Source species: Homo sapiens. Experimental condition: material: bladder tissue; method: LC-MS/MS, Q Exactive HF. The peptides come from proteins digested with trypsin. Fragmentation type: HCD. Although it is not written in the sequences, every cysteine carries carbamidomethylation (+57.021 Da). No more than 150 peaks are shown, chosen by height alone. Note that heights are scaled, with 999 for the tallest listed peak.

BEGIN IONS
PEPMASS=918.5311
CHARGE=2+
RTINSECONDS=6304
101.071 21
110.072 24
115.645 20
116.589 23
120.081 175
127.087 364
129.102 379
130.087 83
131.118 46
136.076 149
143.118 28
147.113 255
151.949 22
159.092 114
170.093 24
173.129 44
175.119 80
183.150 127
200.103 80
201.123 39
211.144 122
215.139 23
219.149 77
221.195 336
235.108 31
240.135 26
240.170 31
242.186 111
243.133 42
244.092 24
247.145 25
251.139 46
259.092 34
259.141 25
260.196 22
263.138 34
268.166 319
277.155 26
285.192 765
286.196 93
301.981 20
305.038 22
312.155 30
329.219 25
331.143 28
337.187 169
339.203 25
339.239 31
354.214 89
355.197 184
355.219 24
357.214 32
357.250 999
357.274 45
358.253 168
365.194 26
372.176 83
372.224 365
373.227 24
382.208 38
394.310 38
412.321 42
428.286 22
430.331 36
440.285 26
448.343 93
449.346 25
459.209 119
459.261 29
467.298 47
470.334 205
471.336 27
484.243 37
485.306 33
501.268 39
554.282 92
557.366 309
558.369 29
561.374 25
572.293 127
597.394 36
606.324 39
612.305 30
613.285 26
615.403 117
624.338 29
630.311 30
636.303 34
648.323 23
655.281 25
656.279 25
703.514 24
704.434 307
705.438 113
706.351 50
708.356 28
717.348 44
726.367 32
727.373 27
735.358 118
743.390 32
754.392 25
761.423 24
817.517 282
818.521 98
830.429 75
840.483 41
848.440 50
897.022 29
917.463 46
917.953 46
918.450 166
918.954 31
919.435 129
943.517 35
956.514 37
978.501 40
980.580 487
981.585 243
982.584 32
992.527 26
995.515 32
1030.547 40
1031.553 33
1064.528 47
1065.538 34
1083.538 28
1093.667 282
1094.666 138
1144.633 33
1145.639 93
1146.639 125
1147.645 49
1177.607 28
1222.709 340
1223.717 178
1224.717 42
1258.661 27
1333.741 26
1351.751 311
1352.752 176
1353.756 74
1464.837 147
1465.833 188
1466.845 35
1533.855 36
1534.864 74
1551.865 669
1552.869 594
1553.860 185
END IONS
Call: [+43.0058]-IKSLEEIYLFSLPIK (confidence 95%)
PTMs: carbamylation on the N-terminus; Intensity explained: 70%; Measured neutral mass: 1835.048 Da; Residues whose order the peaks leave open: none
Identified fragments: 357.25 is y3, 285.19 is b2, 1551.87 is y13, 1552.87 is y13 isotope, 980.58 is y8, 129.10 is a1, 372.22 is b3, 1222.71 is y10, 268.17 is b2-NH3, 1351.75 is y11, 557.37 is y5, 704.43 is y6, 817.52 is y7, 1093.67 is y9, 147.11 is y1, 981.59 is y8 isotope, 470.33 is y4, 1465.83 is y12 isotope, 1553.86 is y13 2nd isotope, 355.20 is b3-NH3, 1223.72 is y10 isotope, 1352.75 is y11 isotope, 120.08 is imm F, 358.25 is y3 isotope, 136.08 is imm Y, 1464.84 is y12, 1094.67 is y9 isotope, 183.15 is LP-CO internal, 211.14 is LP internal, 459.21 is SLEE internal, 705.44 is y6 isotope, 242.19 is y2-H2O, 818.52 is y7 isotope, 286.20 is b2 isotope, 354.21 is b3-H2O, 372.18 is LEE internal, 130.09 is y1-NH3, 1353.76 is y11 2nd isotope, 467.30 is b4-H2O, 173.13 is SL-CO internal, 1224.72 is y10 2nd isotope, 243.13 is LE internal, 840.48 is y14++, 501.27 is b8-H2O++, 201.12 is SL internal, 1533.86 is y13-H2O, 1466.85 is y12 2nd isotope, 259.09 is EE internal, 485.31 is b4, 743.39 is b6, 982.58 is y8 2nd isotope, 726.37 is b6-NH3, 235.11 is FS internal, 339.24 is y3-H2O, 558.37 is y5 isotope, 471.34 is y4 isotope, 727.37 is b6-NH3 isotope, 277.16 is IY internal, 1333.74 is y11-H2O, 329.22 is KSL internal, 355.22 is b3-H2O isotope, 373.23 is b3 isotope, 215.14 is LE-CO internal, 260.20 is y2